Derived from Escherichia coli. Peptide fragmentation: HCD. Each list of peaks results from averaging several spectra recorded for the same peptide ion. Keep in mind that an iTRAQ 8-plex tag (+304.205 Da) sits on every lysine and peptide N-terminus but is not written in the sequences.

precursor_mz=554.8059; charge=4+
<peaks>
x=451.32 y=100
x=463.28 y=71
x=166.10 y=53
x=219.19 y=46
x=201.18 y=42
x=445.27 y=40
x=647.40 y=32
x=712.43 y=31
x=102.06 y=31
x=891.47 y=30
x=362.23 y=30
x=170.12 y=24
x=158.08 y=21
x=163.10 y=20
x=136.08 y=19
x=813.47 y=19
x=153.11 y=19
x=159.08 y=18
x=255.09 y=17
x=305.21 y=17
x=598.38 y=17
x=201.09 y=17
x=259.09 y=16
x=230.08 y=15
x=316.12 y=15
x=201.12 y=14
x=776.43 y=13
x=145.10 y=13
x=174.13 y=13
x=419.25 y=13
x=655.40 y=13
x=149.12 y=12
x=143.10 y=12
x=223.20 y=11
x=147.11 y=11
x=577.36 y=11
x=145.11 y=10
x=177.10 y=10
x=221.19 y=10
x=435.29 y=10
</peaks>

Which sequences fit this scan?
GTIAEDLNDGLTGGFK
Est. probability: 0.99

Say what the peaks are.
451.32 = y1; 463.28 = b2; 445.27 = b2-H2O; 647.40 = b4; 712.43 = y4; 102.06 = imm. E; 891.47 = b6; 362.23 = b1; 813.47 = y5; 159.08 = internal TG; 305.21 = intact tag; 598.38 = y2; 201.09 = internal AE; 230.08 = internal ND; 316.12 = internal AED; 655.40 = y3; 435.29 = a2

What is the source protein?
Sulfite reductase [NADPH] hemoprotein beta-component (cysI, P17846), residues 30 to 45.

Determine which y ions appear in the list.
y1, y2, y3, y4 and y5.

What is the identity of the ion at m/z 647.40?
m/z 647.40, ion b4, the first 4 residues (GTIA), charge 1+.